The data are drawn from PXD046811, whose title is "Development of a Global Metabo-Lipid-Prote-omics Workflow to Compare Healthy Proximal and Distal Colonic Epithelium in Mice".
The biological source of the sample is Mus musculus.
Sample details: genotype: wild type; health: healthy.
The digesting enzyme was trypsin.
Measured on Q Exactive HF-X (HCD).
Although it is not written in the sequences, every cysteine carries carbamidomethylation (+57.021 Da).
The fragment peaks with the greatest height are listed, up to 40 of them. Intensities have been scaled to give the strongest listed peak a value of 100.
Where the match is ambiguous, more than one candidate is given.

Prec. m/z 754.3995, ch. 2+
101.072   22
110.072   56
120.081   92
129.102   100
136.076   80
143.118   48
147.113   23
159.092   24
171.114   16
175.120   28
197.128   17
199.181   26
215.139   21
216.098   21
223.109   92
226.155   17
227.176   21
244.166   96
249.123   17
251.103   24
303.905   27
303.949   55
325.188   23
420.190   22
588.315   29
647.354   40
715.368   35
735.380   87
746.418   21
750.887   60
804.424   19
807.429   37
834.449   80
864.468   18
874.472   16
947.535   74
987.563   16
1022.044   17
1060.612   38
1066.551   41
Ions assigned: y1 = 175.120 | y5 = 588.315 | y6 = 735.380 | y7 = 834.449 | y8 = 947.535 | y9 = 1060.612 | a2 = 101.072 | a3 = 216.098 | immonium F = 120.081
Candidate: AGN[Deamidated]GFLLVFAINDR
Conf.: 0.85
Formula: C69H106N18O20 | Theoretical neutral mass: 1506.7831 Da | Precursor mass error: +0.9 ppm | Source protein: Ras-related protein R-Ras (Rras, P10833) | Protein positions: 100-113 | Protein's organism: Mus musculus | Observed mass: 1506.784 Da | Order not shown by the fragments: A1-F5, A10-D13